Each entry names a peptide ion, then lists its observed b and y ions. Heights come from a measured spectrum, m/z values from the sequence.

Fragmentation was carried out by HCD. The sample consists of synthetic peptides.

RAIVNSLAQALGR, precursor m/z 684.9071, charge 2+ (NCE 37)
175.119 <100> y1,
228.146 <10> b2,
232.140 <20> y2,
321.190 <16> b6++,
341.230 <10> b3,
345.224 <16> y3,
377.732 <27> b7++,
413.251 <39> b8++,
416.262 <19> y4,
440.298 <10> b4,
477.280 <11> b9++,
512.799 <15> b10++,
544.320 <11> y5,
554.341 <17> b5,
615.357 <33> y6,
641.373 <52> b6,
728.441 <19> y7,
754.457 <60> b7,
815.473 <30> y8,
825.494 <66> b8,
929.516 <66> y9,
953.553 <45> b9,
1024.590 <56> b10,
1028.585 <69> y10,
1137.674 <14> b11,
1141.669 <53> y11,
1194.695 <29> b12,
1212.706 <94> y12

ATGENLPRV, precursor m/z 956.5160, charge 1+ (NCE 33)
359.156 <17> b4,
371.240 <75> y3,
473.199 <36> b5,
484.324 <30> y4,
586.283 <66> b6,
598.367 <100> y5,
784.431 <13> y7,
839.437 <36> b8

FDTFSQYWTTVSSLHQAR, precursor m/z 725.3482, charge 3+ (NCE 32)
175.119 <13> y1,
246.156 <11> y2,
256.140 <6> y4++,
263.103 <67> b2,
312.682 <2> y5++,
356.198 <5> y6++,
364.150 <31> b3,
374.215 <18> y3,
399.714 <9> y7++,
449.249 <5> y8++,
499.773 <9> y9++,
511.274 <33> y4,
550.296 <13> y10++,
598.251 <2> b5,
624.358 <14> y5,
643.336 <11> y11++,
711.390 <51> y6,
724.868 <10> y12++,
788.897 <2> y13++,
798.422 <100> y7,
832.413 <10> y14++,
889.373 <3> b7,
897.490 <34> y8,
905.947 <3> y15++,
956.471 <3> y16++,
998.538 <42> y9,
1075.452 <1> b8,
1099.585 <56> y10,
1285.665 <29> y11,
1448.728 <11> y12,
1663.819 <1> y14